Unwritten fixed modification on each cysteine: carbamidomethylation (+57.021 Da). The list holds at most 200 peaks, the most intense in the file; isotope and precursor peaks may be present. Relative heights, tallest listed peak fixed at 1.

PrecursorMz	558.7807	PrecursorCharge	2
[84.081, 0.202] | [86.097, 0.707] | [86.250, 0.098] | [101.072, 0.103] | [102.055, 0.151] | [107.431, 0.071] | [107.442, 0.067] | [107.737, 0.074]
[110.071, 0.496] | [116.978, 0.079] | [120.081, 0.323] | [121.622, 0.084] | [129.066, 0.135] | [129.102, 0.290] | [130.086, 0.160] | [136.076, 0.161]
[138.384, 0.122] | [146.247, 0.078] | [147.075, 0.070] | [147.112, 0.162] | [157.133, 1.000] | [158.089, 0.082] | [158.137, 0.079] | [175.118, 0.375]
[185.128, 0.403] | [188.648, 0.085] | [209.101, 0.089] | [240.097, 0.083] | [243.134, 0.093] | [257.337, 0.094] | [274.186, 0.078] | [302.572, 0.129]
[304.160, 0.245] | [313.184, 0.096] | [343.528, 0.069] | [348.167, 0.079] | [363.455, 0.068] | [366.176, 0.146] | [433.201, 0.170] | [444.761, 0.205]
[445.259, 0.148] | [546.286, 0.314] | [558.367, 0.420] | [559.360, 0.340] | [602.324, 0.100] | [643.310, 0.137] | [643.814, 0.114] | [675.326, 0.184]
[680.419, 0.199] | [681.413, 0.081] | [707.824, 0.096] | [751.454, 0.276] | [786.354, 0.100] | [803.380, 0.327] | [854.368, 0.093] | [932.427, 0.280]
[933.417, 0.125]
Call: ALEQEIEER
How sure: 0.99
Elemental formula: C46H77N13O19
Monoisotopic mass: 1115.5459 Da
Share of listed intensity explained: 43%
Bond coverage: 7 of 8
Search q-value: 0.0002
Protein match: PWWP domain-containing protein (ASPBRDRAFT_30009, A0A1L9UIT6)
Protein positions: 306-314
Measured neutral mass: 1115.547 Da
Residues whose order the peaks leave open: A1-L2
Assigned peaks: 175.118: y1; 304.160: y2; 433.201: y3; 546.286: y4; 675.326: y5; 803.380: y6; 932.427: y7; 185.128: b2; 158.089: y1-NH3; 786.354: y6-NH3; 157.133: a2; 243.134: internal LE; 86.097: immonium L/I; 101.072: immonium Q; 102.055: immonium E; 158.137: a2 13C

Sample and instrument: The sample derives from Aspergillus brasiliensis CBS 101740. Conditions of this sample: strain: CBS 101740; material: conidia; treatment: pulsed light; dose: 1.24 J/cm2. Proteins were cut into peptides with trypsin. MS used: Q Exactive HF.